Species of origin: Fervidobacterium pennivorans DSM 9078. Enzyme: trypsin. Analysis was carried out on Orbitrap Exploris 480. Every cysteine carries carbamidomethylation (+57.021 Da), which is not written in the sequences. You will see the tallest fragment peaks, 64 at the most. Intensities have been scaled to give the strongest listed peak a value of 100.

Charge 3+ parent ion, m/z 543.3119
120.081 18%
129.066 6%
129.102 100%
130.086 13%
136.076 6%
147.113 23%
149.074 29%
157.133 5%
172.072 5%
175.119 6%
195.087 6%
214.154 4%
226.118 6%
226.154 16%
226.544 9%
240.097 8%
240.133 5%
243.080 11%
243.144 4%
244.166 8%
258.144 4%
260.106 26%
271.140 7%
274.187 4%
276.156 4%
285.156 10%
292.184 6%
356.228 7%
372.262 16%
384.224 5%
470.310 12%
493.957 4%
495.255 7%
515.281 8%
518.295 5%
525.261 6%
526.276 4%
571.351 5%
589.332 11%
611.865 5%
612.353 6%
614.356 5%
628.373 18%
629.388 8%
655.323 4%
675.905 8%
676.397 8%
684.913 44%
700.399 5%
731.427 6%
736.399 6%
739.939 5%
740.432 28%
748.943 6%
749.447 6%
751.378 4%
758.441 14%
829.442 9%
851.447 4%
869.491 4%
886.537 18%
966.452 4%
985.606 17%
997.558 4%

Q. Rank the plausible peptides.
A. MQLGNVVKEEKPKK (confidence 0.99)

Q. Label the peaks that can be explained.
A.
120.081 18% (n/a)
129.066 6% (n/a)
129.102 100% (y1-H2O)
130.086 13% (y1-NH3)
136.076 6% (n/a)
147.113 23% (y1)
149.074 29% (n/a)
157.133 5% (n/a)
172.072 5% (n/a)
175.119 6% (n/a)
195.087 6% (n/a)
214.154 4% (n/a)
226.118 6% (n/a)
226.154 16% (n/a)
226.544 9% (n/a)
240.097 8% (n/a)
240.133 5% (n/a)
243.080 11% (b2-NH3)
243.144 4% (n/a)
244.166 8% (n/a)
258.144 4% (n/a)
260.106 26% (b2)
271.140 7% (internal-GNV)
274.187 4% (n/a)
276.156 4% (n/a)
285.156 10% (internal-LGN)
292.184 6% (n/a)
356.228 7% (n/a)
372.262 16% (y3)
384.224 5% (internal-LGNV)
470.310 12% (n/a)
493.957 4% (n/a)
495.255 7% (n/a)
515.281 8% (internal-KEEK)
518.295 5% (n/a)
525.261 6% (n/a)
526.276 4% (n/a)
571.351 5% (n/a)
589.332 11% (n/a)
611.865 5% (n/a)
612.353 6% (n/a)
614.356 5% (n/a)
628.373 18% (y11++)
629.388 8% (n/a)
655.323 4% (n/a)
675.905 8% (y12-H2O++)
676.397 8% (y12-NH3++)
684.913 44% (y12++)
700.399 5% (n/a)
731.427 6% (n/a)
736.399 6% (n/a)
739.939 5% (y13-H2O++)
740.432 28% (y6-H2O)
748.943 6% (y13++)
749.447 6% (y13++ M+1)
751.378 4% (n/a)
758.441 14% (y6)
829.442 9% (n/a)
851.447 4% (n/a)
869.491 4% (n/a)
886.537 18% (y7)
966.452 4% (n/a)
985.606 17% (y8)
997.558 4% (n/a)

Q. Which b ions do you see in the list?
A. b2.

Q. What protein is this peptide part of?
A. Response regulator with CheY-like receiver domain and winged-helix DNA-binding domain (Ferpe_0080, H9U9P9), residues 124 to 137.

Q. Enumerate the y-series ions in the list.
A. y1, y3, y6, y7, y8, y11, y12 and y13.